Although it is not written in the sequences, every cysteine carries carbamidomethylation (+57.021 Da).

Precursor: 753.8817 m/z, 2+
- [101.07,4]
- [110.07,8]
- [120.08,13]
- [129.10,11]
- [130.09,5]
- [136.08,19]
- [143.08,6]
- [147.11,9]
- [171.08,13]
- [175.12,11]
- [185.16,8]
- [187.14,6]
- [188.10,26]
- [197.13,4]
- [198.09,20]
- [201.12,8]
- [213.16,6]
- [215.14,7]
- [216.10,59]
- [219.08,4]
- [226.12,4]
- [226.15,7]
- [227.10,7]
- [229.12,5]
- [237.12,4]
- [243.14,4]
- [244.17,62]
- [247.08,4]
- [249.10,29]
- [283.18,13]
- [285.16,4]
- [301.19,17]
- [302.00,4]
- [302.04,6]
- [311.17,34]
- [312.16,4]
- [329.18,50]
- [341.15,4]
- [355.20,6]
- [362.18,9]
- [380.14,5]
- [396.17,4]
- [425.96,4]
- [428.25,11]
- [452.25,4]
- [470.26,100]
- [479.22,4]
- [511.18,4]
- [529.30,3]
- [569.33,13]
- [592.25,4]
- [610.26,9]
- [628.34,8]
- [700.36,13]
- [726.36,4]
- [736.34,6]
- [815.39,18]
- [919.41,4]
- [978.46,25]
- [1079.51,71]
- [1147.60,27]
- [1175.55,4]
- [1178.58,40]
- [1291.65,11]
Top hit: NTLVTYDMVPEPK, near certain, 99%
Mods: none | Monoisotopic mass: 1505.7436 Da | Error: +3.5 ppm | Matched intensity: 76% | Backbone bonds with an ion: 10 of 12 | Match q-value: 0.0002 | Taxon: Homo sapiens | Cleavage: one end was not made by the enzyme
Peak annotations:
m/z 129.10: y1-H2O
m/z 130.09: y1-NH3
m/z 136.08: imm Y
m/z 147.11: y1
m/z 185.16: int(LV-CO)
m/z 187.14: int(TL-CO)
m/z 188.10: a2
m/z 197.13: int(VP)
m/z 198.09: b2-H2O
m/z 201.12: int(VT)
m/z 213.16: int(LV)
m/z 215.14: int(TL)
m/z 216.10: b2
m/z 219.08: int(DM-CO)
m/z 226.15: y2-H2O
m/z 227.10: int(PE)
m/z 244.17: y2
m/z 247.08: int(DM)
m/z 301.19: a3
m/z 311.17: b3-H2O
m/z 312.16: b3-NH3
m/z 329.18: b3
m/z 355.20: y3-H2O
m/z 380.14: int(TYD)
m/z 428.25: b4
m/z 452.25: y4-H2O
m/z 470.26: y4
m/z 511.18: int(TYDM)
m/z 529.30: b5
m/z 569.33: y5
m/z 700.36: y6
m/z 815.39: y7
m/z 978.46: y8
m/z 1079.51: y9
m/z 1178.58: y10
m/z 1291.65: y11

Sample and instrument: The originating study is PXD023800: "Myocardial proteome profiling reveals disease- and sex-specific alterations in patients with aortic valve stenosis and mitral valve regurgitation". The sample was sourced from Homo sapiens. Conditions of this sample: run type: pooled QC; method: Q Exactive HF-X, label-free data-dependent acquisition, unfractionated. Digestion was done with trypsin. Fragmentation = HCD.